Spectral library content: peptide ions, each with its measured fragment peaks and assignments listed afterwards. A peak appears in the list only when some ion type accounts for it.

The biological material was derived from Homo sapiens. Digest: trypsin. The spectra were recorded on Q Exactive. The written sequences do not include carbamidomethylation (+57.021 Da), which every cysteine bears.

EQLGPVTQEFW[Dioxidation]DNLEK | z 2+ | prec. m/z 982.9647
• (101.07, 8) [Q immonium]
• (102.06, 18) [a_1]
• (120.08, 10) [F immonium]
• (127.09, 9) [int. GP-CO]
• (129.10, 20) [y_1-H2O]
• (130.09, 13) [y_1-NH3]
• (147.11, 30) [y_1]
• (155.08, 27) [int. GP]
• (169.13, 77) [int. PV-CO]
• (197.13, 19) [int. PV]
• (230.11, 15) [a_2]
• (240.10, 78) [b_2-H2O]
• (241.08, 13) [b_2-NH3]
• (254.15, 20) [int. GPV]
• (258.11, 100) [b_2]
• (258.14, 21) [y_2-H2O]
• (276.16, 22) [y_2]
• (280.16, 10) [int. PVT-H2O]
• (298.18, 13) [int. PVT]
• (353.18, 39) [b_3-H2O]
• (355.20, 12) [int. GPVT]
• (359.15, 10) [int. TQE]
• (367.23, 8) [int. LGPV]
• (371.19, 14) [b_3]
• (389.24, 12) [y_3]
• (410.20, 35) [b_4-H2O]
• (503.28, 32) [y_4]
• (555.27, 11) [int. PVTQE]
• (606.32, 9) [b_6-H2O]
• (618.31, 43) [y_5]
• (707.37, 7) [b_7-H2O]
• (769.36, 7) [y_12 2+]
• (818.37, 32) [y_6-H2O]
• (836.37, 8) [y_6]
• (1094.47, 8) [y_8-H2O]
• (1112.50, 11) [y_8]
• (1240.54, 8) [y_9]
• (1341.60, 23) [y_10]
• (1537.70, 8) [y_12]
• (1594.75, 9) [y_13]
Assignment confidence: high, 90%

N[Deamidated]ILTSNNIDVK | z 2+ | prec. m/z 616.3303
• (129.10, 10) [y_1-H2O]
• (130.09, 5) [y_1-NH3]
• (147.11, 13) [y_1]
• (187.14, 12) [int. LT-CO]
• (200.14, 35) [int. NI-CO]
• (201.12, 100) [a_2]
• (215.14, 8) [int. LT]
• (228.13, 16) [int. NI]
• (229.09, 2) [int. NN]
• (229.12, 48) [b_2]
• (246.18, 13) [y_2]
• (342.20, 6) [b_3]
• (361.21, 10) [y_3]
• (417.17, 2) [int. TSNN]
• (457.20, 2) [int. NNID]
• (474.29, 4) [y_4]
• (588.33, 4) [y_5]
• (702.38, 5) [y_6]
• (758.36, 2) [b_7]
• (789.41, 20) [y_7]
• (890.46, 29) [y_8]
• (985.53, 3) [y_9-H2O]
• (986.52, 2) [y_9-NH3]
• (1003.54, 20) [y_9]
Assignment confidence: very high, 98%